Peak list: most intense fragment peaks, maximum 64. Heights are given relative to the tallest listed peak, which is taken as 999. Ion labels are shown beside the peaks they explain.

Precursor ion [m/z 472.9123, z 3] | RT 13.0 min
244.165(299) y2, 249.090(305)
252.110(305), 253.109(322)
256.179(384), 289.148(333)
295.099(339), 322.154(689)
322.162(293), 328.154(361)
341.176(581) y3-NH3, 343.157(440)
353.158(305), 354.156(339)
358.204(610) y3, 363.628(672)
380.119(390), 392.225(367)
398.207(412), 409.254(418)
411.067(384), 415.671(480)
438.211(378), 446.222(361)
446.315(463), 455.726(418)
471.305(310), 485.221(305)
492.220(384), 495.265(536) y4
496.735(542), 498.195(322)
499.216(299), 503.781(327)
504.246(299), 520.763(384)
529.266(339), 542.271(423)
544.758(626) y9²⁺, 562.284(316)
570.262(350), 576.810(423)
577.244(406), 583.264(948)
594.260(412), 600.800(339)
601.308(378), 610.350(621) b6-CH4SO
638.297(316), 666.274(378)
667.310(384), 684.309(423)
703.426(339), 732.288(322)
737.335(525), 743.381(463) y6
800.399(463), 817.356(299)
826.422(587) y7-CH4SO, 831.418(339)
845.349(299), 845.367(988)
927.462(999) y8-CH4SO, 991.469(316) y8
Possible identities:
1. SLKPTM(+15.99)FTHNPK | fairly high
Modified residues: oxidation on M6
Formula: C63H101N17O18S
Monoisotopic mass: 1415.7231 Da
Share of listed intensity explained: 21%
Bond coverage: 6 of 11
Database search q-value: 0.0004
Source protein: LRRCT domain-containing protein (A0A8D0CR31)
Protein positions: 208-219
Precursor neutral mass: 1415.715 Da

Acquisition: enzyme=trypsin. Instrument of acquisition: timsTOF Pro.